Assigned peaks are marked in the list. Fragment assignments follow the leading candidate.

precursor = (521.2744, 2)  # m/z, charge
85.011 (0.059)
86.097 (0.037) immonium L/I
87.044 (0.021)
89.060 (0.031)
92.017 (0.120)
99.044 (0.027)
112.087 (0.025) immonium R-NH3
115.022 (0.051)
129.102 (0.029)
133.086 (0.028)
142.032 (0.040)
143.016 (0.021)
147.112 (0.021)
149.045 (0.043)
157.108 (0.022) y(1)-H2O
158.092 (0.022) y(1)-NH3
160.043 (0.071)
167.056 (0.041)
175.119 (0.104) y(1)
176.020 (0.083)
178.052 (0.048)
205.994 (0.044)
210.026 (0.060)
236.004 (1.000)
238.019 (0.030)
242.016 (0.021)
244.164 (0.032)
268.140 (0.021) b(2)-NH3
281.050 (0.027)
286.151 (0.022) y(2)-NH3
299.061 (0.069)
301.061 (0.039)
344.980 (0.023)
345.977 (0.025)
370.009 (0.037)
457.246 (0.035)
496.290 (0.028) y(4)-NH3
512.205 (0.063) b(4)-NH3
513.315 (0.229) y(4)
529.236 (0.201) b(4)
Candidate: RQEDPLQR
ID confidence: 90%
Error: -2.0 ppm
Matched intensity: 26%
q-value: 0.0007
Measured neutral mass: 1040.534 Da
Order not shown by the fragments: R1-D4, P5-Q7

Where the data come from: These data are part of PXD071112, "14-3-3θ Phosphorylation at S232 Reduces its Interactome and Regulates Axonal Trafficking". The sample under study is from Mus musculus. Recorded for this sample: material: cerebral cortex; genotype: 14-3-3θ S232A knock-in; sex: female; time: 3 months of age; extract: anti-14-3-3θ immunoprecipitation. Proteolysis was carried out with trypsin. Instrument: LTQ Orbitrap Velos, HCD.